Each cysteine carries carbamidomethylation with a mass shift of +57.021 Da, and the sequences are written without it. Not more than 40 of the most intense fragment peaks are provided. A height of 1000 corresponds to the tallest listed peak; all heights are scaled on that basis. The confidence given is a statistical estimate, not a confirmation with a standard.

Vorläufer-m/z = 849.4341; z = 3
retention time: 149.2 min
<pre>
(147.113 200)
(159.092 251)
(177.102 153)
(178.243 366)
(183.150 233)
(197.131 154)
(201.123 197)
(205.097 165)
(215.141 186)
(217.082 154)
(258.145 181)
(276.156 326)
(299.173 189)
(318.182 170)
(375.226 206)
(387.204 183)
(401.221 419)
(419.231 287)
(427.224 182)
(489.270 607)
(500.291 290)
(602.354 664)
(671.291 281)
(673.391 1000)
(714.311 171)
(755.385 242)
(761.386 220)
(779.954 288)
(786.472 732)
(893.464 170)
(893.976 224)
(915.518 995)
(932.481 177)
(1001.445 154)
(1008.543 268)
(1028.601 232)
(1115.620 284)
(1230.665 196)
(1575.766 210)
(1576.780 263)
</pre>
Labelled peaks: 673.391: y6 | 915.518: y8 | 786.472: y7 | 602.354: y5 | 489.270: y4 | 401.221: b4-H2O | 276.156: y2 | 500.291: b5-H2O | 419.231: b4 | 671.291: PITDED internal | 1576.780: y14 iso1 | 1028.601: y9 | 761.386: b7 | 1575.766: y14 | 375.226: y3 | 147.113: y1 | 201.123: TV internal | 1230.665: y11 | 299.173: ALN internal | 215.141: IT internal | 427.224: PITD internal | 258.145: y2-H2O | 318.182: b3 | 893.464: y16^2 | 205.097: b2 | 217.082: TD internal | 197.131: IT-H2O internal | 177.102: a2
Assignment: GFITVNEPITDEDSLELALNVEK
Match confidence: 99%
Mods: none
Calculated mass: 2545.2799 Da
Precursor mass error: +0.2 ppm
Backbone bonds with an ion: 15 of 22
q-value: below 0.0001
Protein match: DAF-16/FOXO Controlled, germline Tumor affecting (dct-18, O62277)
Organism: Caenorhabditis elegans
Observed mass: 2545.280 Da
Order not fixed by the main ion series: G1-F2, V5-E7, P8-I9, T10-E12, D13-S14

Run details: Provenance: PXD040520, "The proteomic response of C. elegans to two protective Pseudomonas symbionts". Derived from Caenorhabditis elegans. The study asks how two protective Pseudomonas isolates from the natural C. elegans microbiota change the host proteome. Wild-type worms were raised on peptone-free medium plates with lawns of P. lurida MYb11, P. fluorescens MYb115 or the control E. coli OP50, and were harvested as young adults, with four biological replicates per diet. The sample: material: whole body; genotype: wild type; treatment: Escherichia coli OP50 (control); time: 12 h post L4 (young adult); medium: peptone-free medium plates. Peptides were produced with trypsin as the protease. Acquisition: HCD on Orbitrap Fusion Lumos.